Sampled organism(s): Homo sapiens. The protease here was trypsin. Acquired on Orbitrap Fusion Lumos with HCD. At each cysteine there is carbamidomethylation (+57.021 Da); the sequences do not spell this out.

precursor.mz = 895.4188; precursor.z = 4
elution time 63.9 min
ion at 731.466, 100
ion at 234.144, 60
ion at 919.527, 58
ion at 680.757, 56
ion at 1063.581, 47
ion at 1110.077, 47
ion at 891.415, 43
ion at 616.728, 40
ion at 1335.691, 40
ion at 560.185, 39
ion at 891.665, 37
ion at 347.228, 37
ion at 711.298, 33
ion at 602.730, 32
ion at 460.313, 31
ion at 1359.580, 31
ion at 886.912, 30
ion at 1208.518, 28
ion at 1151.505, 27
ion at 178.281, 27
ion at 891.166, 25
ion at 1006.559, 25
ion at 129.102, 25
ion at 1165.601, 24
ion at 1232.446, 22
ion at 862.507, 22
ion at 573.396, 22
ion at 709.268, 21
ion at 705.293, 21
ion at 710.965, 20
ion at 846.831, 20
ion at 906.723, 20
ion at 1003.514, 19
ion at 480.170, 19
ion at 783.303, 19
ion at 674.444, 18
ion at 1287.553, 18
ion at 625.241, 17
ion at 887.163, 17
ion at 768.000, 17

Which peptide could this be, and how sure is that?
KECEHCDCLQGFQLTHSLGGGTGSGMGTLLISK
Chance of being right: 0.99

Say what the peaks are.
ion	m/z
y1-H2O	129.102
y2	234.144
y3	347.228
y4	460.313
b7 2+	480.170
b8 2+	560.185
y5	573.396
b9 2+	616.728
y6	674.444
b10 2+	680.757
b11 2+	709.268
b17 3+	710.965
b17 3+ isotope	711.298
y7	731.466
b13 2+	846.831
y8	862.507
prec-NH3 4+	891.166
prec-NH3 4+ isotope	891.415
prec-NH3 4+ 2nd isotope	891.665
y9	919.527
y10	1006.559
y11	1063.581
y23 2+	1110.077
y24-NH3 2+	1165.601
b9	1232.446
y15	1335.691

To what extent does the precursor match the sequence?
The calculated value is m/z 895.4178, and the resulting error is +1.1 ppm.

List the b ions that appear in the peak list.
b7, b8, b9, b10, b11, b13 and b17.

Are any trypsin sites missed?
Cleavage did not occur after K1; the total is 1.